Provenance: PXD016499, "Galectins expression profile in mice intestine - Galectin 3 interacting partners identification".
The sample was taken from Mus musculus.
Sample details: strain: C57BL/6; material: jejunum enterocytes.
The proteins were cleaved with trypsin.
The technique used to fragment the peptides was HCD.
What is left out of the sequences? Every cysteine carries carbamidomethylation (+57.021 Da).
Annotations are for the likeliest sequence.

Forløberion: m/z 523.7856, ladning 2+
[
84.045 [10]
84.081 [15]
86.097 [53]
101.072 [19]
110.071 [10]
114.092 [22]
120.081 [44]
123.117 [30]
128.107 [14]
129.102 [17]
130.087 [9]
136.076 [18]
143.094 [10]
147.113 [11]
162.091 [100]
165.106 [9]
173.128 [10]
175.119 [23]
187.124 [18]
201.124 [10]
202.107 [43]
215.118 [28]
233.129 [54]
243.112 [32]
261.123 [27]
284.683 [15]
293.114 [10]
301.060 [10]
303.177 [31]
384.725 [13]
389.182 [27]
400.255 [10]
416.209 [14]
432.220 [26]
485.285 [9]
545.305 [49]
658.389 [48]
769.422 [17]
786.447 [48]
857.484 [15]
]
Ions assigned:
84.045  imm. E-H2O
86.097  imm. L/I
101.072  imm. Q
120.081  imm. F
162.091  a1
175.119  y1
233.129  a2
243.112  b2-H2O
261.123  b2
303.177  y2
384.725  y6-H2O^2
389.182  b3
432.220  y3
545.305  y4
658.389  y5
769.422  y6-NH3
786.447  y6
857.484  y7
Proposed peptide: [Acetyl]-FAQLIEQR [0.85]
Modified residues: acetylation on the N-terminus | Error: +1.0 ppm | Share of listed intensity explained: 65% | Bonds covered: 7 of 7 | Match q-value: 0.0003 | Protein: Lysophosphatidic acid phosphatase type 6 (Acp6, Q8BP40) | Residues: 265-272 | Precursor neutral mass: 1045.557 Da | Order taken from the database: none